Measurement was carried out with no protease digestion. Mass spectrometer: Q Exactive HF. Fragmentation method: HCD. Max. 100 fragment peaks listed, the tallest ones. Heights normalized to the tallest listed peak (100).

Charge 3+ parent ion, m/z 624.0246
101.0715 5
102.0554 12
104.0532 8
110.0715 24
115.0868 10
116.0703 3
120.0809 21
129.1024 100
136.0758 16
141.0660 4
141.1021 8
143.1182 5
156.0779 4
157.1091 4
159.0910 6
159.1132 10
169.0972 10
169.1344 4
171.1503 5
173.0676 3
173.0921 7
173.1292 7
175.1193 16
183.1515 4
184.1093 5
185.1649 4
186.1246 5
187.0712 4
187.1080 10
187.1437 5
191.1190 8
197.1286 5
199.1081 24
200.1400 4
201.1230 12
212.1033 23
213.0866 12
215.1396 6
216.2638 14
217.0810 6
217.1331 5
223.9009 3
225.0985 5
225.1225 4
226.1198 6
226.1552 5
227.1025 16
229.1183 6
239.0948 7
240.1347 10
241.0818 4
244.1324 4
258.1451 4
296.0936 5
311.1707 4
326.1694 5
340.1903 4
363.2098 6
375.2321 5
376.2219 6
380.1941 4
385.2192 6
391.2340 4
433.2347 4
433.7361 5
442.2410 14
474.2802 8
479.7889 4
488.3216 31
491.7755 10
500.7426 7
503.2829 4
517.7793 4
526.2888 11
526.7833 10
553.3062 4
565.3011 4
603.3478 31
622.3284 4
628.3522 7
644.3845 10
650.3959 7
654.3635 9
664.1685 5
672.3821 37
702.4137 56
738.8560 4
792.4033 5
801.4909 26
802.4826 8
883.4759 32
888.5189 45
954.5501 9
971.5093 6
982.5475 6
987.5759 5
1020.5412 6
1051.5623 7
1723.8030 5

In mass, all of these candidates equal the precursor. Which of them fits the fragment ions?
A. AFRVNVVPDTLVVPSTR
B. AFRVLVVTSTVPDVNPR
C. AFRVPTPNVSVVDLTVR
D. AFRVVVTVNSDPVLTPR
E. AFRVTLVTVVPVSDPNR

The answer is AFRVPTPNVSVVDLTVR, option C.

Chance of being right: 99%
Assignments: 120.08 imm F, 157.11 y1-18, 175.12 y1, 191.12 a2, 311.17 internal PNV, 375.23 y3, 376.22 b7-18(2+), 385.22 b7(2+), 433.23 b8-18(2+), 433.74 b8-17(2+), 442.24 b8(2+), 474.28 b4, 488.32 y4, 491.78 b9(2+), 526.29 b10-18(2+), 526.78 b10-17(2+), 603.35 y5, 644.38 a6, 654.36 b6-18, 672.38 b6, 702.41 y6, 801.49 y7, 883.48 b8, 888.52 y8, 954.55 a9, 982.55 b9, 987.58 y9, 1051.56 b10-18